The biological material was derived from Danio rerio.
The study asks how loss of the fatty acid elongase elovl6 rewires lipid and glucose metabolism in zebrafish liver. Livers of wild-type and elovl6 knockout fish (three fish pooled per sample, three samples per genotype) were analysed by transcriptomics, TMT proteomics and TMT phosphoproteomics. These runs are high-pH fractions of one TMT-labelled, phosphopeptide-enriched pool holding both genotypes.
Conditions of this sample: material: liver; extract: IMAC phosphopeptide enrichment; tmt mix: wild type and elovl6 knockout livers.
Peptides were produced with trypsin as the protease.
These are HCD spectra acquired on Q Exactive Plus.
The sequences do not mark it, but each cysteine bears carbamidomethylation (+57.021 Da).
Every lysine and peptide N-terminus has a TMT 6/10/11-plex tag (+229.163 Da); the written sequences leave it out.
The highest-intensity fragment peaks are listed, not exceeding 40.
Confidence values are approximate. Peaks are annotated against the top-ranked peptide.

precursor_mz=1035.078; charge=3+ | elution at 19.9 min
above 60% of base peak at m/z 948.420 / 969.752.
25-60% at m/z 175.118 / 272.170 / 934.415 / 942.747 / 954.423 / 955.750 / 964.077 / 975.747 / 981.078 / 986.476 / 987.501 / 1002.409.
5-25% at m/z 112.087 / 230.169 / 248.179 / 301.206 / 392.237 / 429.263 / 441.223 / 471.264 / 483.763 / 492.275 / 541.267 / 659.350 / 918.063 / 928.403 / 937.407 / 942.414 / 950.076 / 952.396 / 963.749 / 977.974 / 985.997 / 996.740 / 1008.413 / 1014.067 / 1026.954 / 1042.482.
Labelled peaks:
* 175.12 = y1 +R
* 441.22 = y6++
* 541.27 = y8++ +AE
* 301.21 = b1 +A
* 429.26 = b2 +Q
* 471.26 = y4-H3PO4
* 392.24 = y6-H3PO4++
* 492.28 = y8-H3PO4++
* 1002.41 = prec-H3PO4+++
* 112.09 = imm R-NH3
* 230.17 = tag ion
Top hit: AQQEM(+15.99)EEAECCES(+79.97)DAERRS(+79.97)LNR (strong)
Matched intensity: 22%; Bond coverage: 5 of 21; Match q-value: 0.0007; Source protein: Bile salt export pump (abcb11b, A0A8M1RNN7); Species: Danio rerio; Order not fixed by the main ion series: Q3-D14, A15-E16, R17-N21